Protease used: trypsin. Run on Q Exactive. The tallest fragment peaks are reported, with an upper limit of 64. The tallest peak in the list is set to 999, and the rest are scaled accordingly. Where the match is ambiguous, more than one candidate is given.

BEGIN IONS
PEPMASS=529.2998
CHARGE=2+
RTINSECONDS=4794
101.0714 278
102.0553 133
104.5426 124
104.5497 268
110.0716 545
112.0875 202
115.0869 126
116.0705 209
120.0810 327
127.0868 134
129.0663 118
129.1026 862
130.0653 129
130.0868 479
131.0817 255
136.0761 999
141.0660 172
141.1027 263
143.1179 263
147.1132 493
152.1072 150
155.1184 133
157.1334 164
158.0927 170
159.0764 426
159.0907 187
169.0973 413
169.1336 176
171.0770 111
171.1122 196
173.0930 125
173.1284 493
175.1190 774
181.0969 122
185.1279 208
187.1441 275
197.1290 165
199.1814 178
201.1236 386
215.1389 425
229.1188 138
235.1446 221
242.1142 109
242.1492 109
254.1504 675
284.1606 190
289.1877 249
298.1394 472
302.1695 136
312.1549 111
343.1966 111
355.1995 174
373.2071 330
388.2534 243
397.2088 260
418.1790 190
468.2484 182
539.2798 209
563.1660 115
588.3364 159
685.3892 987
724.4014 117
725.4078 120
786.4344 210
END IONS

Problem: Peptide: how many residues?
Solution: Length: 11 residues.

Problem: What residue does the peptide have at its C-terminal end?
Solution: That is lysine (K).

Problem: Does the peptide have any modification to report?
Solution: The answer is no.

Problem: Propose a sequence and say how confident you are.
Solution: ASLTPAEVAAK
Chance of being right: 0.99

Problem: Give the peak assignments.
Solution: 102.0553: Imm-E | 129.1026: y(1)-H2O+ | 130.0868: y(1)-NH3+ | 131.0817: a(2)+ | 141.0660: b(2)-H2O+ | 147.1132: y(1)+ | 159.0764: b(2)+ | 201.1236: y(2)-NH3+ | 242.1492: internal-VAA | 254.1504: b(3)-H2O+ | 284.1606: internal-SLT-H2O | 289.1877: y(3)+ | 298.1394: internal-PAE | 302.1695: internal-SLT | 343.1966: y(7)++ | 355.1995: b(4)-H2O+ | 373.2071: b(4)+ | 388.2534: y(4)+ | 397.2088: internal-PAEV | 468.2484: internal-PAEVA | 539.2798: internal-PAEVAA | 588.3364: y(6)+ | 685.3892: y(7)+ | 786.4344: y(8)+